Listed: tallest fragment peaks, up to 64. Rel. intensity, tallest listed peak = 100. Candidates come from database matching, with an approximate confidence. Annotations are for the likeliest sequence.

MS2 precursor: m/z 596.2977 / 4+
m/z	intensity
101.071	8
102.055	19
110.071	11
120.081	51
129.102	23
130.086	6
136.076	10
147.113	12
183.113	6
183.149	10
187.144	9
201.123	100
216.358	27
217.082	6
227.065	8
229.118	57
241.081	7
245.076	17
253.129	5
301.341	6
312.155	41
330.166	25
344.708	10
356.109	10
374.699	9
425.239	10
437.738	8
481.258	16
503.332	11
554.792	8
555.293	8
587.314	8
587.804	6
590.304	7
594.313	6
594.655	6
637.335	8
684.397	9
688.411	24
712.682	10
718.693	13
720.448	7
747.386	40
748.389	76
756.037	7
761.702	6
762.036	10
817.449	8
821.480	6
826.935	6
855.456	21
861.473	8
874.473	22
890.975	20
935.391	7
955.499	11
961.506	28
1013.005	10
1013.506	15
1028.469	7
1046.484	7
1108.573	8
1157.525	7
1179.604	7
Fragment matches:
* 201.123 = a_2
* 229.118 = b_2
* 120.081 = immonium F
* 961.506 = y_9
* 330.166 = a_3
* 688.411 = y_6
* 129.102 = y_1-18
* 874.473 = y_8
* 855.456 = y_16(2+)
* 890.975 = y_17(2+)
* 102.055 = immonium E
* 245.076 = internal ED
* 481.258 = y_9(2+)
* 1013.506 = y_19(2+) 13C
* 718.693 = y_20(3+)
* 147.113 = y_1
* 503.332 = y_4
* 955.499 = y_18(2+)
* 1013.005 = y_19(2+)
* 344.708 = y_6(2+)
* 762.036 = y_21(3+) 13C
* 555.293 = y_10(2+) 13C
* 227.065 = internal ED-18
* 554.792 = y_10(2+)
* 1108.573 = y_10
* 637.335 = y_18(3+)
* 101.071 = immonium Q
* 437.738 = y_8(2+)
* 817.449 = y_7
* 590.304 = y_11(2+)
* 1179.604 = y_11
* 217.082 = internal ED-28
* 130.086 = y_1-17
* 826.935 = y_15(2+)
* 594.313 = y_17(3+)
* 761.702 = y_21(3+)
Interpretation: VEEDEAGGRFIAFSGEGQSLRK (0.99)
Modifications: none | Formula: C102H160N30O36 | Calculated mass: 2381.1612 Da | Share of listed intensity explained: 62% | Backbone bonds with an ion: 15 of 21 | Precursor neutral mass: 2381.162 Da

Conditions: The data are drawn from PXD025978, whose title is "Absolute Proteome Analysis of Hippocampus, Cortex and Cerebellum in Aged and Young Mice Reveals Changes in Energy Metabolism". Species sampled: Mus musculus. Sample details: strain: C57BL/10J; extract: SDS lysate, MED FASP LysC and trypsin digest. Digestion enzyme: trypsin. Recorded with HCD fragmentation (instrument: Q Exactive HF).